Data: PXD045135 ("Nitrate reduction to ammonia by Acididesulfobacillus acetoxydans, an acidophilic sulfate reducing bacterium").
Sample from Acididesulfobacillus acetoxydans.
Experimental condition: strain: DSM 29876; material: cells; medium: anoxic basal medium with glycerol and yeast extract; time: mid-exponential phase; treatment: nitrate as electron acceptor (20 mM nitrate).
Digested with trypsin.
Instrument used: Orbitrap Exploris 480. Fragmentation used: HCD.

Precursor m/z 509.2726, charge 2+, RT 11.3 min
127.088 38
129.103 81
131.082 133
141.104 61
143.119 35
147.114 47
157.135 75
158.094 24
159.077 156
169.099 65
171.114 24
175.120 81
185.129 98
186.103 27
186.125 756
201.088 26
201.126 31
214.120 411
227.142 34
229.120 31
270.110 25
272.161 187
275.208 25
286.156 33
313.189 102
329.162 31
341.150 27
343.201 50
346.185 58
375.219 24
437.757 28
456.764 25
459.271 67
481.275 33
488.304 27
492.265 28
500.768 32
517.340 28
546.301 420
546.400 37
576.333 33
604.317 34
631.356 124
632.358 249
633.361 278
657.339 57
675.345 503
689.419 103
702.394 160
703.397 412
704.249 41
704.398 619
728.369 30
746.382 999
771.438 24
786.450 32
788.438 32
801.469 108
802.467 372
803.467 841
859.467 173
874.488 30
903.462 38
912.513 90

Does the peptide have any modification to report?
Negative.

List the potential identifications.
SAIAESINGR
Conf.: very high

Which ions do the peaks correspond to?
y1: 175.120
y3: 346.185
y4: 459.271
y5: 546.301
y6: 675.345
y7: 746.382
y8: 859.467
b2: 159.077
b3: 272.161
b4: 343.201
y1-NH3: 158.094
y3-NH3: 329.162
y6-H2O: 657.339
y7-H2O: 728.369
a2: 131.082

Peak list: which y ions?
y1, y3, y4, y5, y6, y7 and y8.